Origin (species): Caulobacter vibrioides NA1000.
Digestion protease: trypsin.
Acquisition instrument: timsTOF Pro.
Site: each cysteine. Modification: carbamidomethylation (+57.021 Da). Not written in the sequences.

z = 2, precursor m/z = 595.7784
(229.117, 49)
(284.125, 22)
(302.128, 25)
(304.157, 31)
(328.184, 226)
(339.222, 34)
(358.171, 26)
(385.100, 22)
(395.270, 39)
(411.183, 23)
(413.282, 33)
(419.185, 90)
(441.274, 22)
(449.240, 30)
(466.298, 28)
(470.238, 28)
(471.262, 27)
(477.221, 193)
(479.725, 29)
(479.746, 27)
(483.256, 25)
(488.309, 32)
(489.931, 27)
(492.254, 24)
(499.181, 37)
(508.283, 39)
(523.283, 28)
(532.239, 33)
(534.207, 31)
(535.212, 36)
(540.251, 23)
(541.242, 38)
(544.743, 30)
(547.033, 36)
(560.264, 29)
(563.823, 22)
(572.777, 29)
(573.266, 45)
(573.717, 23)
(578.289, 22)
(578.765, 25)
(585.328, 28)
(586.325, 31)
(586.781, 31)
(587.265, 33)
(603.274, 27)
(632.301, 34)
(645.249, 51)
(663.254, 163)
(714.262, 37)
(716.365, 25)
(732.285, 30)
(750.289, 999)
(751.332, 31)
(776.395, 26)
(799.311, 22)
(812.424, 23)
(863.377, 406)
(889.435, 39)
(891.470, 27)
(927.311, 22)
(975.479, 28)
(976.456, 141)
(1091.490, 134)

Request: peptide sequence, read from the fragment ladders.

Precursor: m/z 595.7784; charge: 2+; neutral mass: 1189.542 Da.

y series read C-terminus first; origin at water plus a proton (19.018):
y2 304.157: +285.139 = a mass that would fit E + R, or V + W
y3 419.185: +115.028 = D
y4 534.207: +115.022 = D
y5 663.254: +129.047 = E
y6 750.289: +87.035 = S
y7 863.377: +113.088 = L/I
y8 976.456: +113.079 = L/I
y9 1091.490: +115.034 = D
MH+ - last y ion: 99.06 = V

In the b series, reading runs from the N-terminus and begins at a proton (1.007):
b? 328.184: +327.177 = a gap, left open
b? 441.274: +113.090 = L/I

Result: VDLLSEDD{285.139}, incomplete where a mass is shown. Mass does not tell L from I, so L stands for either.

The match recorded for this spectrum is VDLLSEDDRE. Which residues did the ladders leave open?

RE weighs 285.144, for the gap of 285.139.
Total: 1189.546 Da calculated, 1189.542 Da from the precursor.

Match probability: 99%
Fragment assignments:
229.12: DL internal
304.16: y2
328.18: b3
419.19: y3
441.27: b4
479.73: y8-H2O^2+
534.21: y4
586.78: p-H2O^2+
587.27: p-NH3^2+
645.25: y5-H2O
663.25: y5
732.29: y6-H2O
750.29: y6
863.38: y7
976.46: y8
1091.49: y9